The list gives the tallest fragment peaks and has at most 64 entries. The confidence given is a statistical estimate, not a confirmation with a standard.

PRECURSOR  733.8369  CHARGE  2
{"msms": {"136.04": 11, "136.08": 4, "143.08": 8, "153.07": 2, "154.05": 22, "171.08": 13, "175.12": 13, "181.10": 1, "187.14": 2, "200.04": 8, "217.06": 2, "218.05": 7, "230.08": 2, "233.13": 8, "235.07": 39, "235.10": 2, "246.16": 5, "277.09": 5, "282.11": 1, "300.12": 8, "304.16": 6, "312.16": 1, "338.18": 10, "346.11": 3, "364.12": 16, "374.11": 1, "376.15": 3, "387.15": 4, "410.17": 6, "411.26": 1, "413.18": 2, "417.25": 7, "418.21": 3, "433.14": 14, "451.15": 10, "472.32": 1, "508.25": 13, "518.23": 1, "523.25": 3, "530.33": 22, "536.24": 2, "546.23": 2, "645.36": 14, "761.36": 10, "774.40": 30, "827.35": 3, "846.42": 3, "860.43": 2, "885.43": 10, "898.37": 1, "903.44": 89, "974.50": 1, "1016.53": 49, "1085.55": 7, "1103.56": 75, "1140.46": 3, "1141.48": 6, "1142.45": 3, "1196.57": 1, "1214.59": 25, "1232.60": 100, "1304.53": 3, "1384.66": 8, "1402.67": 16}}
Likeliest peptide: SM(ox)ESIEEDLLER (99%)
Calculated mass: 1465.6606 Da; Backbone bonds with an ion: 10 of 11; Taxon: Trichoplusia ni; Precursor neutral mass: 1465.659 Da; Order not shown by the fragments: S1-M2
Peak annotations: 171.08 -> b2-CH4SO; 175.12 -> y1; 217.06 -> b2-H2O; 235.07 -> b2; 277.09 -> int(M(ox)E); 300.12 -> b3-CH4SO; 304.16 -> y2; 346.11 -> b3-H2O; 364.12 -> b3; 387.15 -> b4-CH4SO; 417.25 -> y3; 433.14 -> b4-H2O; 451.15 -> b4; 530.33 -> y4; 546.23 -> b5-H2O; 645.36 -> y5; 774.40 -> y6; 885.43 -> y7-H2O; 903.44 -> y7; 1016.53 -> y8; 1085.55 -> y9-H2O; 1103.56 -> y9; 1214.59 -> y10-H2O; 1232.60 -> y10

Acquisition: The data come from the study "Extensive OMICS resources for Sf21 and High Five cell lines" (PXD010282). The study's record names Spodoptera frugiperda and Trichoplusia ni. The sample: strain: High Five; material: cells; extract: tryptic peptides, high pH reversed-phase prefractionated; method: MaxQuant Andromeda peak list, HCD FTMS. The enzyme used for digestion was trypsin. Processing: isotope clusters collapsed and converted to charge 1; other peaks left as measured.